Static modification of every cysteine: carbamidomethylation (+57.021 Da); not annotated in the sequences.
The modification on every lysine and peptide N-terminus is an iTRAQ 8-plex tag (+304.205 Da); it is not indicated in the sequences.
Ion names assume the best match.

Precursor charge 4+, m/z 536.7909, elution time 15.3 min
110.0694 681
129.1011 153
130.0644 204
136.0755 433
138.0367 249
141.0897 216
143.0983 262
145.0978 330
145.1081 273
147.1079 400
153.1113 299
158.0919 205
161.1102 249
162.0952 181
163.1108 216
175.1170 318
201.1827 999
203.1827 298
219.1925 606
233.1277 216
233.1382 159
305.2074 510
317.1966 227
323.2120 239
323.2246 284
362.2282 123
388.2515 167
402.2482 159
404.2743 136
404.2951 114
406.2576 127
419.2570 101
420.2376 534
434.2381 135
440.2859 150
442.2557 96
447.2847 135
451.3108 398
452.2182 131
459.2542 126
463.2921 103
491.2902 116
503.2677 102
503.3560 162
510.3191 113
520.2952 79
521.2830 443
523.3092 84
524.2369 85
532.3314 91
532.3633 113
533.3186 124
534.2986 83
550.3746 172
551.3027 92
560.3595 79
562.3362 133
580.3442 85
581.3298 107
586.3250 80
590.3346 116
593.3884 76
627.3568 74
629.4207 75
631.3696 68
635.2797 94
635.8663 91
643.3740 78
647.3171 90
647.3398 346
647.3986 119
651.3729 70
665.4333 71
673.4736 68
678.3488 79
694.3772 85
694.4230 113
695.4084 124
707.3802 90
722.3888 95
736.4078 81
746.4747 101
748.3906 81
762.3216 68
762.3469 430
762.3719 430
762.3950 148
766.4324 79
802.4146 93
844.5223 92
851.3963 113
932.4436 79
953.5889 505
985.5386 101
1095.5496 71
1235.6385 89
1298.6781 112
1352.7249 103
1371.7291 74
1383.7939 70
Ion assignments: 175.1170 = y1 | 402.2482 = y3 | 647.3398 = y6 | 406.2576 = b1 | 521.2830 = b2 | 953.5889 = b3 | 635.8663 = b6 2+ | 1383.7939 = b7 | 985.5386 = b13 2+ | 158.0919 = y1-NH3 | 503.2677 = b2-H2O | 627.3568 = b6-NH3 2+ | 136.0755 = immonium Y
Peptide call: TDKPYGINGGMNLR (high, 90%)
PTMs: only the fixed ones
Formula: C79[13C]14H154N26[15N]2O27S
Calculated mass: 2143.1669 Da
Mass error: -15.1 ppm
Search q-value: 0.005
Precursor neutral mass: 2143.134 Da
Stretches of unproven order: P4-G6, G9-M11, N12-L13

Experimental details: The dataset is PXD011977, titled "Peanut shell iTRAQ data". Sample source (organism): Arachis hypogaea. The proteins were cleaved with trypsin. MS/MS acquired on TripleTOF 5600.